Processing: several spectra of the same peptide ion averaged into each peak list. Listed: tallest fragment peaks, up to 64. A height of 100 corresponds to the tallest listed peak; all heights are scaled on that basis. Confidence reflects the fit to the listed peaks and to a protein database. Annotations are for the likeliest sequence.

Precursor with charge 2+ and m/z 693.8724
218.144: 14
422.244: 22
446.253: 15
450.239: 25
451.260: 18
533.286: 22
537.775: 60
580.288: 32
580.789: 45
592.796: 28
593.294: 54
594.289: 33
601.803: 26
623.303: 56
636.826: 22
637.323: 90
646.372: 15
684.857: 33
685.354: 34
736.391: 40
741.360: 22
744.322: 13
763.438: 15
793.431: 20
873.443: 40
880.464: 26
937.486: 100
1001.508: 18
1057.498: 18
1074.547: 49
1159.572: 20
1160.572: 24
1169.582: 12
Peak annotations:
y2	218.144
y4	446.253
y5	533.286
y6	646.372
y7	793.431
y8	880.464
y9	937.486
y10	1074.547
y10++	537.775
y11++	601.803
y12++	637.323
b4	450.239
b6	594.289
b7	741.360
b11	1169.582
y10-NH3	1057.498
y11-H2O++	592.796
y11-NH3++	593.294
a4	422.244
p-H2O++	684.857
p-NH3++	685.354
Proposed peptide: IAQHGSFLSDLAK 99%
PTMs: none | Chemical formula: C62H99N17O19 | Share of listed intensity explained: 68% | Stretches of unproven order: D10-L11, A12-K13

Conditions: Species of origin: Zea mays. Fragmented by CID.